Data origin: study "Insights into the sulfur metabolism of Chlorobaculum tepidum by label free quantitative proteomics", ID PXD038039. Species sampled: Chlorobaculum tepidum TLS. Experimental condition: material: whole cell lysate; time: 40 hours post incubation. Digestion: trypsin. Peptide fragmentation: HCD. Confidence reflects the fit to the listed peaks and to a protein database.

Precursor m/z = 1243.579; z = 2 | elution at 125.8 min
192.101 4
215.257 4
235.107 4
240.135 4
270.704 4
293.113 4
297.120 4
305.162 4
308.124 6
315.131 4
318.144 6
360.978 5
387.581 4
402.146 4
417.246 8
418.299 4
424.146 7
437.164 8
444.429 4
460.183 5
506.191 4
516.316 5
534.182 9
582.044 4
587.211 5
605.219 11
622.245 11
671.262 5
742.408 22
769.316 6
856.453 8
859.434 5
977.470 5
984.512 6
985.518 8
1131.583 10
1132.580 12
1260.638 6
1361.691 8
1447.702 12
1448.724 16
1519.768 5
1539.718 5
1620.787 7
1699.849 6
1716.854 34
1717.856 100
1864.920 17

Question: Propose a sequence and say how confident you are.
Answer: SGYENAFPTASTQ[+0.9840]FQNPEVLER (highly likely, 95%)

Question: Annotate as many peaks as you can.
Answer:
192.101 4 unknown
215.257 4 unknown
235.107 4 unknown
240.135 4 unknown
270.704 4 unknown
293.113 4 internal YE
297.120 4 internal ENA-H2O
305.162 4 unknown
308.124 6 b3
315.131 4 internal ENA
318.144 6 unknown
360.978 5 unknown
387.581 4 unknown
402.146 4 unknown
417.246 8 y3
418.299 4 unknown
424.146 7 unknown
437.164 8 b4
444.429 4 unknown
460.183 5 unknown
506.191 4 unknown
516.316 5 y4
534.182 9 b5-NH3
582.044 4 unknown
587.211 5 unknown
605.219 11 b6-NH3
622.245 11 b6
671.262 5 unknown
742.408 22 y6
769.316 6 b7
856.453 8 y7
859.434 5 y15^2+
977.470 5 unknown
984.512 6 y8
985.518 8 unknown
1131.583 10 y9
1132.580 12 y9 M+1
1260.638 6 y10
1361.691 8 y11
1447.702 12 unknown
1448.724 16 y12
1519.768 5 y13
1539.718 5 unknown
1620.787 7 y14
1699.849 6 y15-H2O
1716.854 34 unknown
1717.856 100 y15
1864.920 17 y16

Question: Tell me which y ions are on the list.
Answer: y3, y4, y6, y7, y8, y9, y10, y11, y12, y13, y14, y15 and y16.

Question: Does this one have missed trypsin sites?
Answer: No, none.

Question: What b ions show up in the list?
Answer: b3, b4, b6 and b7.

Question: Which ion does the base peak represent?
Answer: Assignment for m/z 1717.856: y15, i.e. the last 15 residues (PTASTQFQNPEVLER), charge 1+.